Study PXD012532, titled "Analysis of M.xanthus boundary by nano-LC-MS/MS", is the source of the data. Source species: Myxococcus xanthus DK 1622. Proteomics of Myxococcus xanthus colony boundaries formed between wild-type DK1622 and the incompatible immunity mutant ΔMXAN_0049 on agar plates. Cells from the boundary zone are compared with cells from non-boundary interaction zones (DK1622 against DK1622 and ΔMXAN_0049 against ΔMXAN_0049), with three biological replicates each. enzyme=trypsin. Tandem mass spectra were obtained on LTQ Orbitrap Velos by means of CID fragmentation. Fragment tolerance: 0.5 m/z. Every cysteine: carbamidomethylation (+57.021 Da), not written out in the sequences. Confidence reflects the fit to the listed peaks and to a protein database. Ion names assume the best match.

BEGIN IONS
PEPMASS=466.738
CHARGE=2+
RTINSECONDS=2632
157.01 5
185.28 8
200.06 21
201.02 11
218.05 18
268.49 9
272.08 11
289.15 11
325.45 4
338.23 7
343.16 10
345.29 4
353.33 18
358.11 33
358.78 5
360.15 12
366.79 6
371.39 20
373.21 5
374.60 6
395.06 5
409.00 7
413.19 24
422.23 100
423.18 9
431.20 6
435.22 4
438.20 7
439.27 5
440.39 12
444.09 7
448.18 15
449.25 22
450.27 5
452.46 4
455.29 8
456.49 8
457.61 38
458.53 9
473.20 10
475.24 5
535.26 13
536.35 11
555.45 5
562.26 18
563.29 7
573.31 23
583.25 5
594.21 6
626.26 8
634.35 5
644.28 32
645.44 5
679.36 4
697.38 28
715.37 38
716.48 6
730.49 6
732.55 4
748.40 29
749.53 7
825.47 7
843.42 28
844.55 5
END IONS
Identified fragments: 218.05 y2; 289.15 y3; 360.15 y4; 475.24 y5; 562.26 y6; 748.40 y8; 185.28 b2; 272.08 b3; 573.31 b6; 644.28 b7; 715.37 b8; 843.42 b9; 200.06 y2-18; 353.33 b4-18; 626.26 b7-18; 697.38 b8-18; 825.47 b9-18; 343.16 y4-17 or a4; 457.61 p-18(2+); 563.29 y6 iso1; 645.44 b7 iso1; 716.48 b8 iso1; 749.53 y8 iso1; 844.55 b9 iso1
ID: IASVSDAAQA (confidence 99%)
Elemental formula: C38H65N11O16; Calculated monoisotopic mass: 931.4611 Da; Explained intensity: 47%; Protein: Protease DO family protein (MXAN_0934, Q1DDS8); Organism: Myxococcus xanthus; Peptide ends: one end was not made by the enzyme; Residues whose order the peaks leave open: I1-A2